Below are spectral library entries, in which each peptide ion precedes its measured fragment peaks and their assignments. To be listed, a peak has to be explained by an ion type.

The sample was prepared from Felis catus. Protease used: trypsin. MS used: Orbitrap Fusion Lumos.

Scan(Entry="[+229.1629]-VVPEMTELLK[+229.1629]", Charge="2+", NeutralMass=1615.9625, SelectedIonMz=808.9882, msms=[(199.107, 1, "int. PE-CO"), (227.102, 5, "int. PE"), (230.170, 42, "cleaved tag"), (301.243, 23, "a1"), (329.238, 73, "b1"), (358.143, 2, "int. PEM"), (376.275, 28, "y1"), (400.311, 14, "a2"), (428.307, 72, "b2"), (459.190, 1, "int. PEMT"), (489.359, 15, "y2"), (588.233, 4, "int. PEMTE"), (595.339, 2, "y8^2"), (602.443, 17, "y3"), (626.405, 2, "a4"), (644.869, 2, "y9^2"), (654.401, 10, "b4"), (701.315, 6, "int. PEMTEL"), (731.486, 7, "y4"), (785.442, 6, "b5"), (799.980, 4, "precursor-H2O^2"), (832.532, 10, "y5"), (886.489, 3, "b6"), (963.572, 10, "y6"), (987.535, 2, "a7"), (1015.531, 12, "b7"), (1092.617, 5, "y7"), (1100.615, 2, "a8"), (1128.615, 11, "b8"), (1171.657, 5, "y8-H2O"), (1189.667, 100, "y8"), (1241.700, 7, "b9"), (1288.734, 20, "y9")])
Confidence: 0.99

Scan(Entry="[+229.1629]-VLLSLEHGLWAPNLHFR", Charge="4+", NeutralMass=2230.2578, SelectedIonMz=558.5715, msms=[(102.055, 9, "E immonium"), (110.071, 36, "H immonium"), (120.081, 20, "F immonium"), (159.091, 21, "W immonium"), (175.119, 14, "y1"), (230.170, 55, "cleaved tag"), (322.187, 25, "y2"), (329.239, 10, "b1"), (392.216, 17, "y6^2"), (442.322, 13, "b2"), (459.246, 31, "y3"), (511.317, 22, "b7^2"), (539.827, 100, "b8^2"), (555.408, 15, "b3"), (572.330, 14, "y4"), (596.371, 25, "b9^2"), (624.427, 10, "b4-H2O"), (642.437, 17, "b4"), (686.376, 23, "y5"), (689.410, 16, "b10^2"), (724.926, 40, "b11^2"), (737.513, 12, "b5-H2O"), (783.425, 52, "y6"), (854.463, 9, "y7"), (884.564, 43, "b6"), (1040.541, 10, "y8")])
Confidence: 0.99

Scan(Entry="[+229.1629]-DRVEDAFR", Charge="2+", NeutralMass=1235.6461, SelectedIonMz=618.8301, msms=[(112.086, 5, "R-NH3 immonium"), (120.080, 8, "F immonium"), (175.118, 42, "y1"), (230.169, 18, "cleaved tag"), (345.197, 8, "b1"), (376.197, 6, "y3-NH3"), (393.223, 84, "y3"), (422.721, 24, "b5^2"), (446.734, 22, "y7^2"), (501.298, 7, "b2"), (508.249, 7, "y4"), (609.823, 77, "precursor-H2O^2"), (610.315, 100, "precursor-NH3^2"), (701.411, 7, "a4"), (729.407, 8, "b4"), (736.360, 11, "y6"), (826.420, 6, "b5-H2O"), (827.407, 21, "b5-NH3"), (844.432, 61, "b5"), (898.443, 11, "b6-NH3"), (915.477, 6, "b6"), (1034.544, 14, "a7"), (1062.538, 16, "b7")])
Confidence: 0.99

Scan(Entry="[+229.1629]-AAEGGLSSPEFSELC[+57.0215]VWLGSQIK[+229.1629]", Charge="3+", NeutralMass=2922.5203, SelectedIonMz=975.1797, msms=[(120.081, 12, "F immonium"), (133.043, 4, "C(cam) immonium"), (159.092, 7, "W immonium"), (199.108, 6, "int. PE-CO"), (227.103, 13, "int. PE"), (230.170, 11, "cleaved tag"), (260.106, 9, "int. C[+57.0215]V"), (372.246, 7, "b2"), (374.171, 8, "int. PEF"), (376.276, 47, "y1"), (401.166, 7, "int. SSPE"), (489.360, 42, "y2"), (501.287, 13, "b3"), (615.330, 14, "b5"), (617.416, 7, "y3"), (700.424, 10, "a6"), (704.450, 22, "y4"), (728.415, 26, "b6"), (761.472, 100, "y5"), (797.436, 8, "b7-H2O"), (815.446, 32, "b7"), (874.557, 33, "y6"), (884.466, 30, "b8-H2O"), (902.478, 87, "b8"), (1060.637, 38, "y7"), (1128.572, 38, "b10"), (1275.641, 21, "b11"), (1319.726, 9, "y9"), (1491.723, 7, "b13")])
Confidence: 0.99

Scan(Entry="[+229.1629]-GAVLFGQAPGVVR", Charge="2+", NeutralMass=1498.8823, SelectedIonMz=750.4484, msms=[(120.081, 18, "F immonium"), (175.119, 34, "y1"), (226.118, 13, "int. APG"), (230.170, 100, "cleaved tag"), (287.194, 16, "b1"), (358.229, 26, "b2"), (457.297, 41, "b3"), (570.382, 31, "b4"), (902.523, 17, "b7"), (930.515, 25, "y9"), (973.566, 38, "b8")])
Confidence: 0.99